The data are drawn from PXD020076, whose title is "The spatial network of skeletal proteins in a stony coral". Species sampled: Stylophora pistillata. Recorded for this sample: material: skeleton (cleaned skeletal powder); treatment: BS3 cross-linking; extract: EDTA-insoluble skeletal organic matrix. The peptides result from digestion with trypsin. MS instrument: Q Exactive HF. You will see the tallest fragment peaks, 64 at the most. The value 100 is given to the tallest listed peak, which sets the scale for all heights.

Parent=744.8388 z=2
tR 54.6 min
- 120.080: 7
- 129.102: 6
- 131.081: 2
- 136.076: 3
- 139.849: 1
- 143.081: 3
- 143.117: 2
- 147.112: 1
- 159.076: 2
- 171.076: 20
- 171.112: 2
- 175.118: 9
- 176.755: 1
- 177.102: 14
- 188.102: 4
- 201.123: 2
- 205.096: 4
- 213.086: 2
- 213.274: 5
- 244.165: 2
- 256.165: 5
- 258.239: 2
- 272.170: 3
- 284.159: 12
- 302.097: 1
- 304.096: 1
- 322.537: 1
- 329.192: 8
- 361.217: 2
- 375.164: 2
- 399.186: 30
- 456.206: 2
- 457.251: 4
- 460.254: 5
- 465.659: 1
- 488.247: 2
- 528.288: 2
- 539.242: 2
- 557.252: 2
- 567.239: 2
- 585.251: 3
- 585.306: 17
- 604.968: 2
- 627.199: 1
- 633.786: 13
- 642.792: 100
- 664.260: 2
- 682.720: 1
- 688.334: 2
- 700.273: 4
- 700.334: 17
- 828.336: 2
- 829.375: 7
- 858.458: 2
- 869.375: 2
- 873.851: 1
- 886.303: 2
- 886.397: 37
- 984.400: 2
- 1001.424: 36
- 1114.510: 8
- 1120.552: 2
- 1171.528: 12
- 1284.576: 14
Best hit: GFP(ox)GLDGEDGAQGPR (probable, 90%)
Molecular formula: C62H93N19O24
Precursor mass error: -0.7 ppm
Share of listed intensity explained: 85%
Bond coverage: 13 of 14
Organism: Stylophora pistillata
Order taken from the database: G1-F2
Annotated peaks: y1 at 175.118, y2 at 272.170, y3 at 329.192, y4 at 457.251, y5 at 528.288, y6 at 585.306, y7 at 700.334, y8 at 829.375, y9 at 886.397, y10 at 1001.424, y11 at 1114.510, y12 at 1171.528, y13 at 1284.576, y13^2 at 642.792, b2 at 205.096, b4 at 375.164, b5 at 488.247, y9-NH3 at 869.375, y10-NH3 at 984.400, y13-H2O^2 at 633.786, a2 at 177.102, a5 at 460.254, internal P(ox)G-CO at 143.081, internal GL-CO at 143.117, internal P(ox)G at 171.076, internal GL at 171.112, internal P(ox)GL at 284.159, internal DGE at 302.097, internal P(ox)GLD at 399.186, internal P(ox)GLDG at 456.206, internal P(ox)GLDGE at 585.251, imm. F at 120.080